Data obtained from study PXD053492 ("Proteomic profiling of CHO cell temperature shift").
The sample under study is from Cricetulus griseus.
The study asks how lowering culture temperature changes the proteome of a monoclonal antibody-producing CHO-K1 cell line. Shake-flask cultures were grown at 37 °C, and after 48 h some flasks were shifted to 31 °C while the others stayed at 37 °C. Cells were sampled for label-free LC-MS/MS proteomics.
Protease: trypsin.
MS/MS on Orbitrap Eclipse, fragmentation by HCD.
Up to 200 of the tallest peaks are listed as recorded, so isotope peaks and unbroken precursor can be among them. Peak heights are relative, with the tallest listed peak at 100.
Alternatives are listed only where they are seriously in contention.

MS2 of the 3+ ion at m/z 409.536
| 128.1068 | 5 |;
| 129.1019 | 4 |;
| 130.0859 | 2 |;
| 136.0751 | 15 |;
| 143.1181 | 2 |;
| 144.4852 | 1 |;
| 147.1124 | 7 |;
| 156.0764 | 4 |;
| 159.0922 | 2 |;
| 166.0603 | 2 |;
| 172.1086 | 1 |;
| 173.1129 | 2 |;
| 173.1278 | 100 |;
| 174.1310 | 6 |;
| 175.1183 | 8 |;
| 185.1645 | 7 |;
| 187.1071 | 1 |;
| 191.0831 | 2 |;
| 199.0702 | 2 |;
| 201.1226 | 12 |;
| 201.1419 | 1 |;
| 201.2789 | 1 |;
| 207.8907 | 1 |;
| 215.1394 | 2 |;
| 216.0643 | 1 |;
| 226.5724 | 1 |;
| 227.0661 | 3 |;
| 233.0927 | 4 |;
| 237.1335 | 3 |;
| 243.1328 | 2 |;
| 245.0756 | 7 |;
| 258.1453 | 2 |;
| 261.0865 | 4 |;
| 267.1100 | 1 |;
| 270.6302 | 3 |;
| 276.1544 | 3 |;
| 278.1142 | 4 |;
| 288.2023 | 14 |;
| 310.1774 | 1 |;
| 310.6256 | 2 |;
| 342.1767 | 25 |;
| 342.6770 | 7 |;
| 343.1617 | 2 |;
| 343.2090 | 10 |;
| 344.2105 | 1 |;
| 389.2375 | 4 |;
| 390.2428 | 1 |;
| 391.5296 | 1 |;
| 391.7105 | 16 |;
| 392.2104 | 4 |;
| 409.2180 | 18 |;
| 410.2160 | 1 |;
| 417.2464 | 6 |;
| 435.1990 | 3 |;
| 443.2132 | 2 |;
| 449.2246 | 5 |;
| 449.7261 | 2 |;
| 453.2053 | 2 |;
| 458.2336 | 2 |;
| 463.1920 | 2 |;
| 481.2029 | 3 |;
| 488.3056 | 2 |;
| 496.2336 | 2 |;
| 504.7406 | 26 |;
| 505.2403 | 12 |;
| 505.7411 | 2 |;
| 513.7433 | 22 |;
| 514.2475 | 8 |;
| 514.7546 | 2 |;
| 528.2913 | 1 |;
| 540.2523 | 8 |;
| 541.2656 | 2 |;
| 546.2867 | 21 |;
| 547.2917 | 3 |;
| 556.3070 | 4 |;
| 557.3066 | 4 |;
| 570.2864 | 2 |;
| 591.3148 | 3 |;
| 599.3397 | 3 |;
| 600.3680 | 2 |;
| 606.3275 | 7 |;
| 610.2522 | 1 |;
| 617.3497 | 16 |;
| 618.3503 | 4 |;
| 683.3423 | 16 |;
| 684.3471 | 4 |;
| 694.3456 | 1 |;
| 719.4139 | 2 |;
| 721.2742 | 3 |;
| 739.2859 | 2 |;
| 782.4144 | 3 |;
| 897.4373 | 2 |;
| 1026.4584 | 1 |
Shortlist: {"SIEDVHEEIR": 0.99}
Matched intensity: 63%; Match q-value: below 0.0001
Fragment annotation: 175.1183 [y1], 288.2023 [y2], 417.2464 [y3], 546.2867 [y4], 683.3423 [y5], 342.1767 [y5++], 782.4144 [y6], 391.7105 [y6++], 897.4373 [y7], 449.2246 [y7++], 513.7433 [y8++], 570.2864 [y9++], 201.1226 [b2], 504.7406 [y8-H2O++], 173.1278 [a2], 215.1394 [int(IE-CO)], 227.0661 [int(ED-H2O)], 237.1335 [int(VH)], 243.1328 [int(IE)], 245.0756 [int(ED)], 267.1100 [int(HE)], 481.2029 [int(EDVH)], 174.1310 [a2 isotope], 342.6770 [y5++ isotope], 392.2104 [y6++ isotope], 449.7261 [y7++ isotope], 505.2403 [y8-H2O++ isotope], 505.7411 [y8-H2O++ 2nd isotope], 514.2475 [y8++ isotope], 547.2917 [y4 isotope], 684.3471 [y5 isotope]